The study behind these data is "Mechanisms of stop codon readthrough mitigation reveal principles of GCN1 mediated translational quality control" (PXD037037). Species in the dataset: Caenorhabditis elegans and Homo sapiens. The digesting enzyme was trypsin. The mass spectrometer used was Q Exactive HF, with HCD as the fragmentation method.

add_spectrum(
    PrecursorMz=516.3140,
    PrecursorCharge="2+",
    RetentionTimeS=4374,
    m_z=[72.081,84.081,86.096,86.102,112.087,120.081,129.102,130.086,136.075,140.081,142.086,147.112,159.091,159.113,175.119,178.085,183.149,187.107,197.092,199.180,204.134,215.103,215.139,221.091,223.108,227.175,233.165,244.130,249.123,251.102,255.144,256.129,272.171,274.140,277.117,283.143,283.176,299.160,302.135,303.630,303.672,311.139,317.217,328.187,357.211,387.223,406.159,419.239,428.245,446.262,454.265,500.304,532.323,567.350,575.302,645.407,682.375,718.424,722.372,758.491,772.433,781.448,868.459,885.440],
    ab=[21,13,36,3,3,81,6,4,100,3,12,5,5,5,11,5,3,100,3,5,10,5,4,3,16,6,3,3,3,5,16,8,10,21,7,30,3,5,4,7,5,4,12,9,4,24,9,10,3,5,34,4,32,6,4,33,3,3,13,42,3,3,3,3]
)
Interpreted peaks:
y1 +R 175.119
y2 +P 272.171
y3 +F 419.239
y4 +L 532.323
y5 +I 645.407
y6 +L 758.491
b2 +SK[+58.0055] 274.140
b3 +L 387.223
b4 +I 500.304
y2-NH3 255.144
b2-H2O 256.129
imm. L/I 86.096
imm. R-NH3 112.087
imm. F 120.081
First choice: SK[+58.0055]LILFPR - fair, 75%
Precursor neutral mass: 1030.613 Da